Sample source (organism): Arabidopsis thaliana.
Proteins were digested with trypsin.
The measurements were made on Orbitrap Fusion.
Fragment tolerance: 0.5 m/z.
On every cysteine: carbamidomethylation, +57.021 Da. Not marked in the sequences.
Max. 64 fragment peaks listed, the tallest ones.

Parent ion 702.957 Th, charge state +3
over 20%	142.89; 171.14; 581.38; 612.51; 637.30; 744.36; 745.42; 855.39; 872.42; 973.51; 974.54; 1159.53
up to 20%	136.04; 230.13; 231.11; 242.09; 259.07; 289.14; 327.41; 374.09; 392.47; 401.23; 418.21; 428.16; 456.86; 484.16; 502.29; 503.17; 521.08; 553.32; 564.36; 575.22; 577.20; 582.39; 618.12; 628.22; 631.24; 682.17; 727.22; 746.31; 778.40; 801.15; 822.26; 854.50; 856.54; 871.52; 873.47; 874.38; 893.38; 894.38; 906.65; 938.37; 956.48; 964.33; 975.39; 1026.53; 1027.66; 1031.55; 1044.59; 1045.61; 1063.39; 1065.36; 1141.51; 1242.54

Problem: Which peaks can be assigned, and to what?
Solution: y5 744.36 | y4 581.38 | y7 973.51 | y6 872.42 | b2 171.14 | y5 isotope 745.42 | y7 isotope 974.54 | y9 1159.53 | y6-NH3 855.39 | y3 418.21 | y2 289.14 | b10 1063.39 | b3 242.09 | y4 isotope 582.39 | y8-H2O 1026.53 | y8 1044.59 | y8 isotope 1045.61 | b13 2+ 682.17 | immonium Y 136.04 | y9-H2O 1141.51 | b5 428.16 | y6 isotope 873.47 | y6-NH3 isotope 856.54 | b12 2+ 618.12 | y7-NH3 956.48 | y3-NH3 or b8 2+ 401.23 | y8-H2O isotope 1027.66

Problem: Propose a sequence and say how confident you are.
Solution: AVAADDEEM(+15.99)DATQYYENR (confident)